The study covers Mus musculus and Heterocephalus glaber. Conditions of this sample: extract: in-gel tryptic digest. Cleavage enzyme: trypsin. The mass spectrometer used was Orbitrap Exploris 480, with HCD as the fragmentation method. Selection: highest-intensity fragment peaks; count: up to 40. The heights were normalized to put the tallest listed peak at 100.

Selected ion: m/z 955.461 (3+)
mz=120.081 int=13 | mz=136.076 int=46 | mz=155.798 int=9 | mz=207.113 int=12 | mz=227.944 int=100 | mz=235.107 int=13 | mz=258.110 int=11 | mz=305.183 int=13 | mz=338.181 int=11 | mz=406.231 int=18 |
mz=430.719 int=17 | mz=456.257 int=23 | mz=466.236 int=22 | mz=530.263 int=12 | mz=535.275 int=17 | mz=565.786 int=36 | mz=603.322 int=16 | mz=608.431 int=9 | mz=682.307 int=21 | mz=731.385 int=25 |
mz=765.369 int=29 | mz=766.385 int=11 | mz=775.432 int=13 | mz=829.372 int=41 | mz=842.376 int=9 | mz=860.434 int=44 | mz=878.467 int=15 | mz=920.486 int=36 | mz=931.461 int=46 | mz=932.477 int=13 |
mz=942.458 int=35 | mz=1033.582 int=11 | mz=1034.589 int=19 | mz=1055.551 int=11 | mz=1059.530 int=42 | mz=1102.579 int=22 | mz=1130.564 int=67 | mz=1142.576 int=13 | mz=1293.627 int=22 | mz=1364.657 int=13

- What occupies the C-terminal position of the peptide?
  K, that is, lysine.

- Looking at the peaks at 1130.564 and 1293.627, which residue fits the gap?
  A difference of 163.063 is observed; it matches tyrosine (Y), residue mass 163.063.

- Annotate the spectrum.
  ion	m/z
y3+	305.183
y4+	406.231
y5+	535.275
y6+	682.307
y7+	829.372
y8+	942.458
y9+	1055.551
y10+	1142.576
b4+	456.257
b5+	603.322
b6+	731.385
b7+	860.434
b7++	430.719
b8+	931.461
b8++	466.236
b9+	1059.530
b9++	530.263
b10+	1130.564
b10++	565.786
b11+	1293.627
b12+	1364.657
y8-CH4SO+	878.467
int AY-CO	207.113
int AY	235.107
int QE	258.110
F immonium	120.081
Y immonium	136.076

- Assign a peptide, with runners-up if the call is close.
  {"RAVEFQEAQAYAEDNSLLFM(+15.99)ETSAK": 0.90}

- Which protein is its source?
  small monomeric GTPase (Rab5c, A0AAX6PTA1, Heterocephalus glaber), residues 172 to 196 (other genes whose proteins hold it: 1).

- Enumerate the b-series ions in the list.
  b4, b5, b6, b7, b8, b9, b10, b11 and b12.